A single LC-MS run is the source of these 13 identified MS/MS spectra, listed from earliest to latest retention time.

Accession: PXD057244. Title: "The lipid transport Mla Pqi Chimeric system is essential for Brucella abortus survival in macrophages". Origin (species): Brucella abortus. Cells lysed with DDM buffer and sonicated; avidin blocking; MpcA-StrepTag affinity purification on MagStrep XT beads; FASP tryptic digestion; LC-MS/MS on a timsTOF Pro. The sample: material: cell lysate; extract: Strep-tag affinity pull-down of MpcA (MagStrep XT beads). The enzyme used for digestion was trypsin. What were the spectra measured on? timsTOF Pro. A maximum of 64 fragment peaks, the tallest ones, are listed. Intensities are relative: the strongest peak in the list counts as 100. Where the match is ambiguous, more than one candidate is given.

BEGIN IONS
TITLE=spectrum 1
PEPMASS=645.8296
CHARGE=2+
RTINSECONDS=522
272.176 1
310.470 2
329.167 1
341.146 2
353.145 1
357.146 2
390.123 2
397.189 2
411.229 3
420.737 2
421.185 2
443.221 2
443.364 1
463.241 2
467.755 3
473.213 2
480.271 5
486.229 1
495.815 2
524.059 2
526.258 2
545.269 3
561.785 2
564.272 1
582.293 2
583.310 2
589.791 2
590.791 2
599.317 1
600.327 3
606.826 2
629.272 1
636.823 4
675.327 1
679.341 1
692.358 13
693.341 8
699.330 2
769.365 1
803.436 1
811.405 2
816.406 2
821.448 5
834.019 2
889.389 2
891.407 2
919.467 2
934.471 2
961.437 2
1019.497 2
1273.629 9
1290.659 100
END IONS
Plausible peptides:
* IGADNKPDAHPR	0.90
Assignments: 272.176 -> y_2 +PR, 480.271 -> y_4 +AH, 692.358 -> y_6 +PD, 934.471 -> y_8 +NK, 467.755 -> y_8^2, 599.317 -> b_6, 811.405 -> b_8 +PD, 1019.497 -> b_10 +AH, 463.241 -> y_4-17, 675.327 -> y_6-17, 803.436 -> y_7-17, 582.293 -> b_6-17, 679.341 -> b_7-17, 397.189 -> b_8-18^2, 636.823 -> prec-18^2

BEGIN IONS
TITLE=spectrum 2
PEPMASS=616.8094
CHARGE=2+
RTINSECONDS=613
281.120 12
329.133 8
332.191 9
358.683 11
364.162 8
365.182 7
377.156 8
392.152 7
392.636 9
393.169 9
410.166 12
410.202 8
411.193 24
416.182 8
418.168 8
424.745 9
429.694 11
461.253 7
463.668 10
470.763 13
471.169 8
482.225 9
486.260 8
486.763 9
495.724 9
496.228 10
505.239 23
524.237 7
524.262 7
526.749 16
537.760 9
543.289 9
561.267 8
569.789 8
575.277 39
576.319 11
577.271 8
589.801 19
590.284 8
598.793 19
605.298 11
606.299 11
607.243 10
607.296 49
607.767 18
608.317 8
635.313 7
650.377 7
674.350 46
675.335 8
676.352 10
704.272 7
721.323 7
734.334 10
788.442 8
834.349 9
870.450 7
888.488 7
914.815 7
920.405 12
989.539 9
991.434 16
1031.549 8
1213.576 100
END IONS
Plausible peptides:
* ENTTIVDGAGQK	0.90
Assignments: 332.191 -> y_3 +GQK, 575.277 -> y_6 +DGA, 674.350 -> y_7 +V, 888.488 -> y_9 +TI, 989.539 -> y_10 +T, 486.260 -> y_10-18^2, 543.289 -> y_11-18^2, 486.763 -> y_10-18^2 13C

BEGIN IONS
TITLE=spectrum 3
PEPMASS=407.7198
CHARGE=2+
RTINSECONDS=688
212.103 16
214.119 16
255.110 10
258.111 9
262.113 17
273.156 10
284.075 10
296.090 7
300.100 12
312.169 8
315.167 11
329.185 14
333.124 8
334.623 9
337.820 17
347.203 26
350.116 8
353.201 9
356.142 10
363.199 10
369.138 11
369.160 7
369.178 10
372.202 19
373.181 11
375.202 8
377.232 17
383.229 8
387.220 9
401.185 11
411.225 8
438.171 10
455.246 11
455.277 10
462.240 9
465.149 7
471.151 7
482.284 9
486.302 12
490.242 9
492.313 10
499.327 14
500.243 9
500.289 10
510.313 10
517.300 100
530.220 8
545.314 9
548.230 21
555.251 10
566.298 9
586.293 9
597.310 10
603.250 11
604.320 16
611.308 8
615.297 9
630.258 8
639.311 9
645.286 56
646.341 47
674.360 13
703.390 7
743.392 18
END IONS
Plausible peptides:
* APELAEGK	0.99
Assignments: 517.300 -> y_5, 646.341 -> y_6 +E, 743.392 -> y_7 +P, 372.202 -> y_7^2, 411.225 -> b_4, 611.308 -> b_6 +AE, 315.167 -> y_3-18, 363.199 -> y_7-18^2, 383.229 -> a_4, 258.111 -> internal AEG

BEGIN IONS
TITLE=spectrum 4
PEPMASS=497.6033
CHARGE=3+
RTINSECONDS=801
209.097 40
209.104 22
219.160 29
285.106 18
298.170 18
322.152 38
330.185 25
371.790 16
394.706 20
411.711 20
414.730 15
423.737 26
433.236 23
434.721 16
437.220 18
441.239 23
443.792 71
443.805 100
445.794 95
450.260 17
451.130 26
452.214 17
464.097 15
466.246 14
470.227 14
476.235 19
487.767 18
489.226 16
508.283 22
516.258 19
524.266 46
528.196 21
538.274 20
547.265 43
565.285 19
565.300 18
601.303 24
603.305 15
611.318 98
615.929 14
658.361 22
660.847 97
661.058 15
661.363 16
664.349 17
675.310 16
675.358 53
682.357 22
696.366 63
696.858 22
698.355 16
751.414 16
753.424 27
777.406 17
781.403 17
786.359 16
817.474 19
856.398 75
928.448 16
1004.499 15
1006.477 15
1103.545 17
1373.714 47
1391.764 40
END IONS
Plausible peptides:
* VAVFARGDKAEEAK	0.90
Assignments: 476.235 -> y_4, 547.265 -> y_5 +A, 675.358 -> y_6 +K, 611.318 -> y_11^2, 660.847 -> y_12^2 +V, 696.366 -> y_13^2 +A, 508.283 -> b_10^2, 1373.714 -> y_13-18, 664.349 -> b_13-17^2

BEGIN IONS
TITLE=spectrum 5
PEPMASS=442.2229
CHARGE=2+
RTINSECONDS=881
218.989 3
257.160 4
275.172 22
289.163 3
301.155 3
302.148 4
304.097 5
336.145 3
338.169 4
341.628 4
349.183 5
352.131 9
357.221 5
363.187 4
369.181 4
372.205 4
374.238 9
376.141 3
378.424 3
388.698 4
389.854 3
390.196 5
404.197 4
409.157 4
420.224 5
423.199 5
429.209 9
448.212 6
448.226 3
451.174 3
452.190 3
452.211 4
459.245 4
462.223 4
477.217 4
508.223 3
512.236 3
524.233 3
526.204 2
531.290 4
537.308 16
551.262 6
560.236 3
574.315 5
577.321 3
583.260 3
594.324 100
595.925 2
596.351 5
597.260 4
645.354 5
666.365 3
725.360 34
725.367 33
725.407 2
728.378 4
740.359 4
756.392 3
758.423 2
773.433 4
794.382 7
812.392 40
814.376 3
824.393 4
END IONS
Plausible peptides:
* ASMGYVGAK	0.99
Assignments: 275.172 -> y_3 +GAK, 374.238 -> y_4 +V, 537.308 -> y_5 +Y, 594.324 -> y_6 +G, 725.367 -> y_7 +M, 363.187 -> y_7^2, 812.392 -> y_8 +S, 257.160 -> y_3-18, 794.382 -> y_8-18, 352.131 -> internal MGY

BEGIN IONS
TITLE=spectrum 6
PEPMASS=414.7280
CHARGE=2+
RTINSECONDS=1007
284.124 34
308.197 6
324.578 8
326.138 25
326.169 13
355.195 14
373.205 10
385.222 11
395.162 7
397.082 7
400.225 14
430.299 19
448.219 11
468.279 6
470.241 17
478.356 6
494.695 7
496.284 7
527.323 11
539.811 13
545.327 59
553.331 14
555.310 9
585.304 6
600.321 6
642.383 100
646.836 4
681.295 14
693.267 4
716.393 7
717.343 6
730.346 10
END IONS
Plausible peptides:
* GEPDAVLK	0.90
Assignments: 430.299 -> y_4, 545.327 -> y_5 +D, 642.383 -> y_6 +P, 284.124 -> b_3 +GEP, 527.323 -> y_5-18

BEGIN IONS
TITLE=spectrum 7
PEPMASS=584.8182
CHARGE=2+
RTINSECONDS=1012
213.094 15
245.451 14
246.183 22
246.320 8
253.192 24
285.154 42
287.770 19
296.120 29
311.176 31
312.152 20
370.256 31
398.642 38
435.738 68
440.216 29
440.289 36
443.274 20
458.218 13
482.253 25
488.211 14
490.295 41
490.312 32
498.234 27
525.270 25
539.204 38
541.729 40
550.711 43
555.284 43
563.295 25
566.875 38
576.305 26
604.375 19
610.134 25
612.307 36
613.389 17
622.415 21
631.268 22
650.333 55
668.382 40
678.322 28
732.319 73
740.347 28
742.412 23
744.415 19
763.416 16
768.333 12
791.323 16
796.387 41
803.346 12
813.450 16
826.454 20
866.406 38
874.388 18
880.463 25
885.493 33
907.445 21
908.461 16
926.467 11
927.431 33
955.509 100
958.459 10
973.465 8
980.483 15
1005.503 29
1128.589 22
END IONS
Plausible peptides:
* NVAAAEAAGAPVK	0.90
Assignments: 246.183 -> y_2 +VK, 742.412 -> y_8, 813.450 -> y_9 +A, 955.509 -> y_11 +AA, 285.154 -> b_3 +NVA, 1005.503 -> b_12-17, 576.305 -> prec-17^2

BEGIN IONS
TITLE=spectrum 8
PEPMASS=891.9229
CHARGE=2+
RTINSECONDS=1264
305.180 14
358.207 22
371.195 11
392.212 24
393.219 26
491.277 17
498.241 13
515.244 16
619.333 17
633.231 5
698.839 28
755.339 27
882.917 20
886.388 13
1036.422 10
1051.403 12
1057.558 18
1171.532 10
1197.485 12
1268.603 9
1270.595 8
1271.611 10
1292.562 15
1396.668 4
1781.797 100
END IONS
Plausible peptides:
* GSLEQM(ox)M(ox)NQLQVSGTK	0.90
Assignments: 305.180 -> y_3 +GTK, 392.212 -> y_4 +S, 491.277 -> y_5 +V, 619.333 -> y_6 +Q, 1268.603 -> y_11, 1396.668 -> y_12 +Q, 698.839 -> y_12^2, 515.244 -> b_5, 1051.403 -> b_9, 1292.562 -> b_11 +LQ, 1057.558 -> y_10-64, 882.917 -> prec-18^2

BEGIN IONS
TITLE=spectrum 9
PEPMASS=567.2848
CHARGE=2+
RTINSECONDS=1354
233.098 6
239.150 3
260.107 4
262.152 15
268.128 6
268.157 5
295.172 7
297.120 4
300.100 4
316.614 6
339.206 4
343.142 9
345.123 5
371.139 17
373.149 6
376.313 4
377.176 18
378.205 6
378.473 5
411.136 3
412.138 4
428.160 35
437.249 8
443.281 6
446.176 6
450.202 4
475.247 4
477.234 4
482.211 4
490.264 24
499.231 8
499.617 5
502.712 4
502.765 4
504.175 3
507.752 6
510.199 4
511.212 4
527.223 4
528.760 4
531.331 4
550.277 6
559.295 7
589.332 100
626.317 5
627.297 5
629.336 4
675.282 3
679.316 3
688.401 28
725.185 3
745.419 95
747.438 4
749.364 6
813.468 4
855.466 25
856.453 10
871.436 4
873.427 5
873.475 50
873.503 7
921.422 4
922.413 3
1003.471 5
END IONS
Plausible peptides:
* EMQGVVIDSR	0.99
Assignments: 262.152 -> y_2 +SR, 377.176 -> y_3 +D, 490.264 -> y_4 +I, 589.332 -> y_5 +V, 295.172 -> y_5^2, 688.401 -> y_6 +V, 745.419 -> y_7 +G, 873.475 -> y_8 +Q, 437.249 -> y_8^2, 502.765 -> y_9^2 +M, 446.176 -> b_4, 855.466 -> y_8-18, 856.453 -> y_8-17, 371.139 -> b_3-18, 428.160 -> b_4-18, 527.223 -> b_5-18, 233.098 -> a_2, 260.107 -> internal MQ

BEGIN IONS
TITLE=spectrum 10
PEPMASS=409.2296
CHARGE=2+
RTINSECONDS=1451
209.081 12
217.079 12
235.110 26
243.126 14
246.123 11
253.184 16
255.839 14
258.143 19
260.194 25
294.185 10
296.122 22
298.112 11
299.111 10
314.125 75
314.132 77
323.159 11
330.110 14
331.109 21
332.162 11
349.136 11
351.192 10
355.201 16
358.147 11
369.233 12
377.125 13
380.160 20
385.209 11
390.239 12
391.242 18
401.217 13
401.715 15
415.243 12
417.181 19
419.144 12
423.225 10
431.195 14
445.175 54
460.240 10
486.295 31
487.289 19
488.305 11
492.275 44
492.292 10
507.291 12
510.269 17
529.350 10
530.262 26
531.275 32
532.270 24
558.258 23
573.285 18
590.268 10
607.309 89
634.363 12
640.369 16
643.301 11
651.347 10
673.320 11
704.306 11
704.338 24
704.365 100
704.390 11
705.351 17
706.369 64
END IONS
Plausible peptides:
* LPDTMLK	0.98
Assignments: 260.194 -> y_2 +LK, 391.242 -> y_3 +M, 492.292 -> y_4 +T, 607.309 -> y_5 +D, 704.365 -> y_6 +P, 558.258 -> b_5, 530.262 -> a_5

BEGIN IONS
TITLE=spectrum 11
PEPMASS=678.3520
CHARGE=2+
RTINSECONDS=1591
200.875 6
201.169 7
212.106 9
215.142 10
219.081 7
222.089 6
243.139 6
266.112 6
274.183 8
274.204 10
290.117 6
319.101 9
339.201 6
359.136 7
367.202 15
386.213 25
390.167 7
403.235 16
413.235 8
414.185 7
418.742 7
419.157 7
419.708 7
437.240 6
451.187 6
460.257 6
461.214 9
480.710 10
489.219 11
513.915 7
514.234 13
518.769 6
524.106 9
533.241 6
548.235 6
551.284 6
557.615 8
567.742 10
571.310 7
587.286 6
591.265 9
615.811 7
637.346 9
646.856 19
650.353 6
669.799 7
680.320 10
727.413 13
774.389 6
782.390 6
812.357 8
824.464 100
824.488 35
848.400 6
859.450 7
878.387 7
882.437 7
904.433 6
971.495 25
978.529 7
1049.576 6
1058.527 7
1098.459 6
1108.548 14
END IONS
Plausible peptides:
* EIAAM(ox)PPQVEVR	0.90
Assignments: 274.183 -> y_2 +VR, 403.235 -> y_3 +E, 727.413 -> y_6 +PQV, 824.464 -> y_7 +P, 971.495 -> y_8 +M(ox), 1049.576 -> y_10-64, 367.202 -> b_4-18, 514.234 -> b_5-18, 215.142 -> a_2, 290.117 -> internal AAM(ox), 551.284 -> internal PPQVE, 650.353 -> internal PPQVEV

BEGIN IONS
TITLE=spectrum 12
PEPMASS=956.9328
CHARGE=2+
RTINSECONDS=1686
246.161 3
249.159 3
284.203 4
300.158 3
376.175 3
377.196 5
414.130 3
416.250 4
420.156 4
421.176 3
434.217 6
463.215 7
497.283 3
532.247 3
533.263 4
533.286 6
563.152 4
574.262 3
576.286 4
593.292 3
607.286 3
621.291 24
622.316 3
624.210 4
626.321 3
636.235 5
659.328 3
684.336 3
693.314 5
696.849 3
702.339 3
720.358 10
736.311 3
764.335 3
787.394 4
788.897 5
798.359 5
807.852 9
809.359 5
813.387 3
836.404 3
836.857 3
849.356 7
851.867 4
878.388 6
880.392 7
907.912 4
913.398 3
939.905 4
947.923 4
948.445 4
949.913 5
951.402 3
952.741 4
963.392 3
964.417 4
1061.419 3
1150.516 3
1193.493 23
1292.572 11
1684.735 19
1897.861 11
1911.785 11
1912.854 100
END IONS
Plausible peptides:
* VEAYGTVDEANAC(cam)VGMAR	0.99
Assignments: 246.161 -> y_2 +AR, 377.196 -> y_3 +M, 434.217 -> y_4 +G, 533.286 -> y_5 +V, 693.314 -> y_6 +C(cam), 878.388 -> y_8 +NA, 1193.493 -> y_11 +DEA, 1292.572 -> y_12 +V, 1684.735 -> y_16, 300.158 -> b_3 +VEA, 463.215 -> b_4 +Y, 621.291 -> b_6 +GT, 720.358 -> b_7 +V, 964.417 -> b_9 +DE, 798.359 -> y_15-18^2, 702.339 -> b_7-18, 593.292 -> a_6, 947.923 -> prec-18^2, 1912.854 -> prec

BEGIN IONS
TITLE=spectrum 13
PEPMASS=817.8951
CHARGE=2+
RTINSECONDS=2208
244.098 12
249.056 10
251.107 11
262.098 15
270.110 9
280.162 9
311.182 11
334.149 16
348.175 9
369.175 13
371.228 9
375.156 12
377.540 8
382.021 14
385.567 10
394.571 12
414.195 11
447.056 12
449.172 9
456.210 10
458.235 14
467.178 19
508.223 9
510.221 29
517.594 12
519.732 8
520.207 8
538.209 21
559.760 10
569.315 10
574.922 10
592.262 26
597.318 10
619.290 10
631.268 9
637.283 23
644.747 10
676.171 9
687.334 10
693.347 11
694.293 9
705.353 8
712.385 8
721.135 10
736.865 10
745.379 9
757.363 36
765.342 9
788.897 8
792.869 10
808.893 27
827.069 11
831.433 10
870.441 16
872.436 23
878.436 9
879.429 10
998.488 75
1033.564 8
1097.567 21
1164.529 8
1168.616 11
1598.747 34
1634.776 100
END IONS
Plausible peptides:
* YSTDAVQLATSMGYK	0.90
Assignments: 757.363 -> y_7, 870.441 -> y_8 +L, 998.488 -> y_9 +Q, 1097.567 -> y_10 +V, 1168.616 -> y_11 +A, 251.107 -> b_2 +YS, 467.178 -> b_4 +TD, 538.209 -> b_5 +A, 637.283 -> b_6 +V, 765.342 -> b_7 +Q, 878.436 -> b_8 +L, 449.172 -> b_4-18, 520.207 -> b_5-18, 510.221 -> a_5, 808.893 -> prec-18^2, 1634.776 -> prec